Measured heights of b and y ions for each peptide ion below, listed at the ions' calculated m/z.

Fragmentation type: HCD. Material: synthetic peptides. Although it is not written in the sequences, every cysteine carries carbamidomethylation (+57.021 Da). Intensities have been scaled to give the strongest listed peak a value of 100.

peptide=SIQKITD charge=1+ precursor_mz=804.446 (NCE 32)
570.36:100 <b5>, 329.18:62 <b3>, 201.12:32 <b2>, 476.27:26 <y4>
457.28:25 <b4>, 671.41:16 <b6>, 604.33:8 <y5>, 235.09:4 <y2>

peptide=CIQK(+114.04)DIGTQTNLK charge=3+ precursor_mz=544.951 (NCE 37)
761.42:100 <y7>, 475.29:53 <y4>, 274.12:48 <b2>, 147.11:40 <y1>
374.24:31 <y3>, 402.18:31 <b3>, 495.27:31 <y9(2+)>, 704.39:31 <y6>
603.35:29 <y5>, 989.53:23 <y9>, 260.20:19 <y2>, 759.35:18 <b5>
874.50:15 <y8>, 380.18:7 <b5(2+)>, 644.32:4 <b4>

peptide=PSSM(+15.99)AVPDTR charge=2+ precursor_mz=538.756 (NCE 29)
276.17:100 <y2>, 488.25:48 <y4>, 589.27:35 <b6>, 801.34:21 <b8>
658.35:20 <y6>, 892.42:19 <y8>, 979.45:19 <y9>, 185.09:13 <b2>
490.20:12 <b5>, 587.31:11 <y5>, 805.39:8 <y7>, 272.12:3 <b3>
419.16:3 <b4>, 175.12:2 <y1>, 446.71:2 <y8(2+)>

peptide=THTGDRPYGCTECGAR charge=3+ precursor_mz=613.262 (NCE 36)
800.34:100 <y14(2+)>, 239.11:42 <b2>, 749.81:31 <y13(2+)>, 663.79:15 <y11(2+)>
1170.47:15 <y10>, 463.21:8 <y4>, 175.12:7 <y1>, 910.35:7 <y8>
693.30:5 <y6>, 592.25:4 <y5>, 868.86:3 <y15(2+)>, 1073.41:3 <y9>
340.16:2 <b3>, 585.74:2 <y10(2+)>, 303.18:1 <y3>, 721.30:1 <y12(2+)>
853.33:1 <y7>

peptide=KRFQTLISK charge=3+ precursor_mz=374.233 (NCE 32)
234.14:100 <y2>, 147.11:39 <y1>, 347.23:32 <y3>, 560.33:29 <b4>
216.64:21 <b3(2+)>, 460.31:14 <y4>, 774.46:13 <b6>, 661.38:10 <b5>
387.73:7 <b6(2+)>, 487.79:7 <b8(2+)>, 496.80:7 <y8(2+)>, 285.20:6 <b2>
280.67:5 <b4(2+)>

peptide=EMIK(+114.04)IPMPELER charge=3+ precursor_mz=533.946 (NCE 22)
643.34:100 <y5>, 322.17:49 <y5(2+)>, 436.22:35 <y7(2+)>, 871.43:30 <y7>
670.37:16 <y10(2+)>, 613.83:12 <y9(2+)>, 492.76:9 <y8(2+)>, 261.09:7 <b2>
729.40:7 <b5>, 957.49:7 <b7>, 774.38:6 <y6>, 479.25:5 <b7(2+)>
546.29:5 <y4>, 417.25:4 <y3>, 616.31:2 <b4>, 984.52:2 <y8>
374.17:1 <b3>

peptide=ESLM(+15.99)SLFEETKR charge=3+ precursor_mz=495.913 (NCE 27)
505.27:100 <y8(2+)>, 578.79:61 <y9(2+)>, 405.21:40 <y6(2+)>, 809.42:23 <y6>
461.75:18 <y7(2+)>, 662.35:18 <y5>, 533.30:14 <y4>, 635.33:14 <y10(2+)>
404.26:7 <y3>, 678.85:7 <y11(2+)>, 175.12:5 <y1>, 331.68:5 <y5(2+)>
1009.53:5 <y8>, 202.63:4 <y3(2+)>, 217.08:3 <b2>, 267.16:3 <y4(2+)>
922.50:3 <y7>, 303.21:2 <y2>

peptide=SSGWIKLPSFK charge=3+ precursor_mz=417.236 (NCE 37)
478.27:100 <y4>, 294.18:35 <y2>, 147.11:30 <y1>, 591.35:27 <y5>
381.21:25 <y3>, 719.45:19 <y6>, 175.07:12 <b2>, 832.53:12 <y7>
418.17:6 <b4>, 239.64:4 <y4(2+)>, 531.26:3 <b5>, 538.32:3 <y9(2+)>
232.09:1 <b3>, 772.44:1 <b7>

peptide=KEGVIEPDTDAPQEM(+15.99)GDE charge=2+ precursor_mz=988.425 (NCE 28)
821.30:100 <y7>, 656.36:87 <b6>, 1155.55:75 <b11>, 527.32:32 <b5>
1320.49:31 <y12>, 467.14:23 <y4>, 1084.52:23 <b10>, 892.34:17 <y8>
1380.66:17 <b13>, 414.23:14 <b4>, 596.19:13 <y5>, 1509.71:13 <b14>
868.44:11 <b8>, 755.36:9 <b14(2+)>, 258.14:8 <b2>, 969.49:6 <b9>
148.06:4 <y1>, 828.87:4 <b15(2+)>, 1252.61:4 <b12>, 263.09:3 <y2>
690.84:3 <b13(2+)>, 724.25:3 <y6>, 1449.53:3 <y13>, 315.17:2 <b3>
753.41:2 <b7>, 857.39:2 <b16(2+)>, 1108.41:2 <y10>, 914.90:1 <b17(2+)>
1007.36:1 <y9>, 1656.74:1 <b15>

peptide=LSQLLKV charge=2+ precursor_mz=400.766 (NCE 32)
329.18:100 <b3>, 246.18:89 <y2>, 687.44:71 <y6>, 118.09:64 <y1>
359.27:28 <y3>, 201.12:27 <b2>, 442.27:23 <b4>, 472.35:23 <y4>
600.41:17 <y5>, 555.35:5 <b5>

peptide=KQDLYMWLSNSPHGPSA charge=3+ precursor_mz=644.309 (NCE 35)
853.38:100 <y9>, 779.38:95 <b6>, 565.27:64 <y6>, 966.46:52 <y10>
648.34:42 <b5>, 965.45:41 <b7>, 468.22:40 <y5>, 780.37:31 <y14(2+)>
766.35:29 <y8>, 652.30:28 <y7>, 485.27:14 <b4>, 331.16:12 <y4>
274.14:11 <y3>, 372.19:11 <b3>, 1152.54:6 <y11>, 177.09:4 <y2>
257.16:4 <b2>, 1078.54:4 <b8>

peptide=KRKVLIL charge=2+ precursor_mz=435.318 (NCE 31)
369.77:100 <b6(2+)>, 625.45:60 <b5>, 313.23:38 <b5(2+)>, 245.19:14 <y2>
512.37:14 <b4>, 738.53:14 <b6>, 132.10:11 <y1>, 413.30:3 <b3>
285.20:2 <b2>, 741.53:1 <y6>